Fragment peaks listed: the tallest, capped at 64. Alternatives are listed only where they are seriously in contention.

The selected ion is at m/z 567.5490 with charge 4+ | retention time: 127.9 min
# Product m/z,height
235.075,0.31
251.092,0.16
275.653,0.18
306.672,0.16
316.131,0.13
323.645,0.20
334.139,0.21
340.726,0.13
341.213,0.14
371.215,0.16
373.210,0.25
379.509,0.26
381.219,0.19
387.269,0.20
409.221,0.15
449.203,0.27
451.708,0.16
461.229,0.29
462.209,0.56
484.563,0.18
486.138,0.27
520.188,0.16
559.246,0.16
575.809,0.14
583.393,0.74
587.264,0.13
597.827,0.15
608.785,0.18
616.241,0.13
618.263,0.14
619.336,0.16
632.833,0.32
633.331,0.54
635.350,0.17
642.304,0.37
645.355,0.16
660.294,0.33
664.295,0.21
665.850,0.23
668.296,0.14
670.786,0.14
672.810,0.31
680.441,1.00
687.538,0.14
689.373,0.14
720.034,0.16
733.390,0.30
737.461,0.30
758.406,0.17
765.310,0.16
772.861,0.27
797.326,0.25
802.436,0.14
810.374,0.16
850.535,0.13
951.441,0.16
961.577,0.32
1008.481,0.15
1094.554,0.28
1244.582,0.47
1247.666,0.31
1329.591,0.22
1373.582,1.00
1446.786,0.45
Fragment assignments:
mz,ion
680.441,y6
1373.582,b13
583.393,y5
462.209,b4
642.304,b6-H2O
660.294,b6
235.075,b2
334.139,b3
387.269,y3
559.246,b5
597.827,y10 2+
340.726,y6 2+
316.131,b3-H2O
Call: M(+15.99)SVQPTVSLGGFEITPPVVLR and an aluminium ion in place of three protons (+23.958 Da), position not fixed by the fragments, 0.90
From protein: Nucleophosmin (NPM1, P06748) | Position in protein: 81-101

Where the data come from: The biological material was derived from Homo sapiens. Proteolysis was carried out with trypsin. The mass spectrometer was timsTOF Pro 2.